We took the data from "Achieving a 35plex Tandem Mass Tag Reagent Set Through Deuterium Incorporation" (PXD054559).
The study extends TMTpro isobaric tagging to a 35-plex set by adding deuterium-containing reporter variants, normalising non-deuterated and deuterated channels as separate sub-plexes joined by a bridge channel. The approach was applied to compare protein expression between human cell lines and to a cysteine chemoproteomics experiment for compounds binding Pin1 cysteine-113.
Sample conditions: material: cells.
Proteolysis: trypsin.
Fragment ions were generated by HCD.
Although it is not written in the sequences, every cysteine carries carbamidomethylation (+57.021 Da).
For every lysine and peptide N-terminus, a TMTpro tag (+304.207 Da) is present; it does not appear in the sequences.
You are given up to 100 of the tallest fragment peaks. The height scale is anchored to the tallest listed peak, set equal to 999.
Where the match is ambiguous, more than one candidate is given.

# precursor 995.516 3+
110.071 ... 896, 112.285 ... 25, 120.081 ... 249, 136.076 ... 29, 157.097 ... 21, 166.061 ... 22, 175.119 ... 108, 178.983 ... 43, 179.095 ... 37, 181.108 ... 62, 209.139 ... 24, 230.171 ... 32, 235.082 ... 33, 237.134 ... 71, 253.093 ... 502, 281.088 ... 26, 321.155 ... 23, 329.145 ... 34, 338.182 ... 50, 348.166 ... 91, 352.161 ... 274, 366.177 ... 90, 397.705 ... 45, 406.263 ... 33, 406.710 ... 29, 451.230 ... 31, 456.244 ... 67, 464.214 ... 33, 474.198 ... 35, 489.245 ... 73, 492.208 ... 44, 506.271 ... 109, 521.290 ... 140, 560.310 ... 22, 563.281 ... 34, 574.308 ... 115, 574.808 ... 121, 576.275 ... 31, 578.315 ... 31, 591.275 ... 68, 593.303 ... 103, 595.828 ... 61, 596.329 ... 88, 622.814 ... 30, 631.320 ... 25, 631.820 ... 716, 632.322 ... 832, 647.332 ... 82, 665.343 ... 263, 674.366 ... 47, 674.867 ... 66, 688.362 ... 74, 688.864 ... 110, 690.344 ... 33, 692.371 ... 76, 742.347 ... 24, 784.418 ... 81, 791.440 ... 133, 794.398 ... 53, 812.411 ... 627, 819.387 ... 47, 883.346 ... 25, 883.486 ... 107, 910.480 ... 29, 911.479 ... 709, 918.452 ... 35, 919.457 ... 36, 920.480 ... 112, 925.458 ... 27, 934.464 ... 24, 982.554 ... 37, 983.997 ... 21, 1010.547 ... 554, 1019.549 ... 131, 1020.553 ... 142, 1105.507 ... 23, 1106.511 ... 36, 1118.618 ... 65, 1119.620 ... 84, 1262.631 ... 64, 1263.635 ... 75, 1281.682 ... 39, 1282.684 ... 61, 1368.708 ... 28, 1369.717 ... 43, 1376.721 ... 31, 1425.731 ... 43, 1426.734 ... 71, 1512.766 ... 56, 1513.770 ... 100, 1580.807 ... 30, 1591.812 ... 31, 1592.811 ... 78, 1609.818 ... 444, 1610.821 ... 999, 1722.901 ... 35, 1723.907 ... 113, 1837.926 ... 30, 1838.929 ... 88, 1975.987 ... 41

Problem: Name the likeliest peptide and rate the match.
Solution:
1) TDGSFVVHDIPSGSYVVEVVSPAYR 99%

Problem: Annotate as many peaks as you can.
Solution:
ion	m/z
immonium H	110.071
immonium F	120.081
immonium Y	136.076
y(1)	175.119
int(VH-CO)	209.139
int(VH)	237.134
int(HD)	253.093
y(2)-NH3	321.155
int(PSGS)	329.145
y(2)	338.182
int(VHD)	352.161
int(HDI)	366.177
b(1)	406.263
int(VVHD)	451.230
y(4)-NH3	489.245
int(PSGSY)	492.208
y(4)	506.271
b(2)	521.290
b(8)++	574.308
b(8)++ 13C	574.808
y(5)-NH3	576.275
b(3)	578.315
int(PSGSYV)	591.275
y(5)	593.303
b(9)-H2O++	622.814
b(9)++	631.820
b(9)++ 13C	632.322
b(4)-H2O	647.332
b(4)	665.343
y(6)-H2O	674.366
b(10)++	688.362
b(10)++ 13C	688.864
y(6)	692.371
a(5)	784.418
y(7)	791.440
b(5)-H2O	794.398
b(5)	812.411
a(6)	883.486
b(6)	911.479
y(8)	920.480
a(7)	982.554
b(7)	1010.547
y(9)	1019.549
y(9) 13C	1020.553
y(10)	1118.618
y(10) 13C	1119.620
b(9)	1262.631
b(9) 13C	1263.635
y(11)	1281.682
y(12)	1368.708
y(12) 13C	1369.717
y(13)	1425.731
y(13) 13C	1426.734
y(14)	1512.766
y(14) 13C	1513.770
y(15)-H2O	1591.812
y(15)	1609.818
y(16)	1722.901
y(17)	1837.926

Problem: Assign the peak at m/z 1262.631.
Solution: The annotation at m/z 1262.631 is b(9), which stands for the first 9 residues (TDGSFVVHD), charge 1+.

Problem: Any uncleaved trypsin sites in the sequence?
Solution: No missed cleavages.

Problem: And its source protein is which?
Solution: Endoplasmic reticulum membrane protein complex subunit 7 (EMC7, Q9NPA0), residues 80 to 104.